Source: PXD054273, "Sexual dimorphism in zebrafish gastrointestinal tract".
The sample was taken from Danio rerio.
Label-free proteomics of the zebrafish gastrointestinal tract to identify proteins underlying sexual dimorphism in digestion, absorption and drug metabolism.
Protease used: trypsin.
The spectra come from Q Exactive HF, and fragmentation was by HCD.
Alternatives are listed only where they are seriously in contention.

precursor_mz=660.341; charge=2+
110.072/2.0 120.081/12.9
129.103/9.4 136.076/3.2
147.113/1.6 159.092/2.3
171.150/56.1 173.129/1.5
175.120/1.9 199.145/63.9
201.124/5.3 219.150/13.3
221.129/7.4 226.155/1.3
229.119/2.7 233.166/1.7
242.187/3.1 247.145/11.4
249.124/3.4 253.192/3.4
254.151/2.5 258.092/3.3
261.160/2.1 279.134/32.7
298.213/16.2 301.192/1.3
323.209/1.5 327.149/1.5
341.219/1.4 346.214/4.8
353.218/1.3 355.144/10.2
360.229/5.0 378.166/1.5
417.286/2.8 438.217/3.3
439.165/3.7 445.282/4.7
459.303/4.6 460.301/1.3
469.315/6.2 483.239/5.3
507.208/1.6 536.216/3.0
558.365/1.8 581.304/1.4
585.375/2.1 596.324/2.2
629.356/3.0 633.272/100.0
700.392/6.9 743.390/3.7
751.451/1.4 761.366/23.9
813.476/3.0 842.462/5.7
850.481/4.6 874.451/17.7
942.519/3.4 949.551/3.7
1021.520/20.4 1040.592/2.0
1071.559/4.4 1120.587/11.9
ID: TFEEIAAVFHR (prob. 0.90)
PTMs: none | Calculated mass: 1318.6670 Da | Explained intensity: 9% | Bonds covered: 6 of 10 | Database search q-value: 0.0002 | Protein match: Glucose transporter 2 (slc2a2, Q102R8) | Taxon: Danio rerio | Observed mass: 1318.667 Da
Assignments: [(110.072, "imm. H"), (120.081, "imm. F"), (175.120, "y1"), (221.129, "a2"), (249.124, "b2"), (378.166, "b3"), (507.208, "b4"), (629.356, "y5"), (700.392, "y6"), (813.476, "y7"), (942.519, "y8"), (1071.559, "y9")]